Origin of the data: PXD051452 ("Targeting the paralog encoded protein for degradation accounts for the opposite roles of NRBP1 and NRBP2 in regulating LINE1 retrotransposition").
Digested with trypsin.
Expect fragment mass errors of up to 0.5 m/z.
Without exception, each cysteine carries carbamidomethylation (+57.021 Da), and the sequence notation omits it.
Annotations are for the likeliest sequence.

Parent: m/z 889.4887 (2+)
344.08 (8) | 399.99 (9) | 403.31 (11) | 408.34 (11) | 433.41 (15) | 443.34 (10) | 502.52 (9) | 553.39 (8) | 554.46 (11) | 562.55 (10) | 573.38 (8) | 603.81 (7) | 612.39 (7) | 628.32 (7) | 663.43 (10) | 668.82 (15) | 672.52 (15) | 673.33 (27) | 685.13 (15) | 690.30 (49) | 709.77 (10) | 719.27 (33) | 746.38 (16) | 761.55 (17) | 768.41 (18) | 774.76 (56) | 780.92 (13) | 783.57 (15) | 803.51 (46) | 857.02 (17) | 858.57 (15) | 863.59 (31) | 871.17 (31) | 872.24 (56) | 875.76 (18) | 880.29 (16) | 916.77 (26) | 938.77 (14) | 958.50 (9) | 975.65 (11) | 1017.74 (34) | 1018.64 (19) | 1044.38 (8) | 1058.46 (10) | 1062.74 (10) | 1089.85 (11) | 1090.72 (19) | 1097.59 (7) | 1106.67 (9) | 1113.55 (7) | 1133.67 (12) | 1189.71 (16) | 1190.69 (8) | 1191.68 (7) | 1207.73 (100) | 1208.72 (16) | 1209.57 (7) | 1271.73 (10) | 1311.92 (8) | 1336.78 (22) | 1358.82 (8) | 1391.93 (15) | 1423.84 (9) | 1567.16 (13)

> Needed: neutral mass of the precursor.
Multiplying (m/z − 1.00728) by 2 gives a neutral mass of 1776.963 Da.

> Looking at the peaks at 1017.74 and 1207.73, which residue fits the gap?
The separation is 189.99, consistent with tryptophan (W) with oxidation to kynurenine at residue mass 190.07.

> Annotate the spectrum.
| m/z | ion |
|---|---|
| 433.41 | y4 |
| 562.55 | y5 |
| 690.30 | y6 |
| 803.51 | y7 |
| 916.77 | y8 |
| 1017.74 | y9 |
| 1207.73 | y10 |
| 719.27 | y12++ |
| 783.57 | y13++ |
| 443.34 | b4 |
| 761.55 | b6 |
| 975.65 | b8 |
| 672.52 | y6-H2O |
| 1189.71 | y10-H2O |
| 774.76 | y13-H2O++ |
| 553.39 | b5-H2O |
| 554.46 | b5-NH3 |
| 958.50 | b8-NH3 |
| 673.33 | y6-NH3 or b11++ |
| 1018.64 | y9 isotope |
| 1190.69 | y10-H2O isotope |
| 1208.72 | y10 isotope |

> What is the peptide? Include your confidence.
VLETKW(kyn)TLLQEQGTK, very likely

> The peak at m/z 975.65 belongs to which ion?
m/z 975.65: b8, the first 8 residues (VLETKWTL), charge 1+.

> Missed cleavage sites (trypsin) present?
It contains 1, located after K5.

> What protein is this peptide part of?
Keratin, type II cytoskeletal 6A (KRT6A, P02538), residues 190 to 204.